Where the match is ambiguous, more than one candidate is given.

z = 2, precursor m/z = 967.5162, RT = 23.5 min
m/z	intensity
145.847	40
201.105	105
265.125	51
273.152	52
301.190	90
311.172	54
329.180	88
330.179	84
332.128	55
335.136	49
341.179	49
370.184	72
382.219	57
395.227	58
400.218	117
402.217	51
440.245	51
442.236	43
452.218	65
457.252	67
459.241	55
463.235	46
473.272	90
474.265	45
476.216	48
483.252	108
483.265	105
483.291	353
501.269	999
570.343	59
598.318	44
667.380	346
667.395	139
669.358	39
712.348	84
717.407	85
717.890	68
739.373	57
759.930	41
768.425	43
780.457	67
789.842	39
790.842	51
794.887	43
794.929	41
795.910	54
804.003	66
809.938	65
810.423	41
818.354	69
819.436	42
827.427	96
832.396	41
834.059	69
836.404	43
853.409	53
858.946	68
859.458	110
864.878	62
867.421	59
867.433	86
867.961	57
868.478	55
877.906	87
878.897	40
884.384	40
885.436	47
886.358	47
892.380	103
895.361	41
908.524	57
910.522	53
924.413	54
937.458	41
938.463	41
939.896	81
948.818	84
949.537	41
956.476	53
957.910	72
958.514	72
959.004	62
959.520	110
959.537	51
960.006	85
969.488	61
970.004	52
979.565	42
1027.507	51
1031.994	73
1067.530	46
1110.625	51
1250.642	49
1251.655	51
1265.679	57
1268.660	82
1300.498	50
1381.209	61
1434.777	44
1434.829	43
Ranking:
- SIQATPASAQAQLPSPPAAK (firm, 99%)
Modifications: none | Theoretical neutral mass: 1933.0269 Da | Explained intensity: 41% | Backbone bonds with an ion: 11 of 19 | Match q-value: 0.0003 | Protein: Heat shock protein beta-6 (Hspb6, Q5EBG6) | Location: 143-162 | Measured neutral mass: 1933.018 Da
Fragment assignments:
501.269 → b5
483.291 → y5
667.380 → y7
400.218 → b4
483.252 → b5-H2O
827.427 → b9
301.190 → a3
473.272 → a5
329.180 → b3
958.514 → prec-H2O²⁺
858.946 → y18-NH3²⁺
780.457 → y8
959.004 → prec-NH3²⁺
395.227 → int LPSP
739.373 → b8-NH3
908.524 → y9
1265.679 → y13
311.172 → b3-H2O
1251.655 → b13-NH3 M+1
1250.642 → b13-NH3
598.318 → b6
979.565 → y10
794.929 → y17-NH3²⁺
937.458 → b10-H2O
938.463 → b10-NH3
669.358 → b7

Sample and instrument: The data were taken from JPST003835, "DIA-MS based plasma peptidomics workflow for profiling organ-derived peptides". Origin (species): Mus musculus. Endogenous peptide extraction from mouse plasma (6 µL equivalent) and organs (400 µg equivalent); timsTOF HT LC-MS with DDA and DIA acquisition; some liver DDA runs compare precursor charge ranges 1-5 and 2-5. Sample details: material: muscle; extract: endogenous peptide extract. The spectra come from peptides that were not subjected to protease digestion. Spectra were acquired on timsTOF HT.